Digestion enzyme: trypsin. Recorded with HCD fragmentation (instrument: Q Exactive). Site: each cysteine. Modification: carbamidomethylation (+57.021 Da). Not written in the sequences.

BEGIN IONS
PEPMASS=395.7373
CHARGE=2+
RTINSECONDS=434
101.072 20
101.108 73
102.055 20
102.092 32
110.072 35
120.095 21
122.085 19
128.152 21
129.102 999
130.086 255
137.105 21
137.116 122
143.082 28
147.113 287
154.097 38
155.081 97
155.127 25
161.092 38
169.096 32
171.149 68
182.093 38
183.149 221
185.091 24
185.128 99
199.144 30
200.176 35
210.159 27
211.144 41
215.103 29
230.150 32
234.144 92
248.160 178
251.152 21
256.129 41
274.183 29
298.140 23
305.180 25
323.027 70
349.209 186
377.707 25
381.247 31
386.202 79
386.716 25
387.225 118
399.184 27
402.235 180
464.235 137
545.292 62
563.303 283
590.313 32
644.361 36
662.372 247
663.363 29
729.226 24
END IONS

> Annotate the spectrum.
{"129.10": "y1-H2O", "147.11": "y1", "563.30": "y5", "130.09": "y1-NH3", "662.37": "y6", "349.21": "y3", "248.16": "y2", "464.24": "y4", "387.23": "parent-NH3 2+", "101.11": "a1", "171.15": "int VV-CO", "545.29": "y5-H2O", "211.14": "b2-NH3", "644.36": "b6", "200.18": "a2", "230.15": "y2-H2O", "199.14": "int VV", "215.10": "int VD", "210.16": "b2-H2O"}

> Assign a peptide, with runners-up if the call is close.
KVVDTTK
Confidence: very high

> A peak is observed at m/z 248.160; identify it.
The peak at m/z 248.160 is y2: the last 2 residues (TK), charge 1+.

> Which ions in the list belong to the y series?
y1, y2, y3, y4, y5 and y6.

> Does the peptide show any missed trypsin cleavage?
Cleavage did not occur after K1; the total is 1.

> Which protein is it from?
Treacle protein (TCOF1, Q13428), residues 1329 to 1335.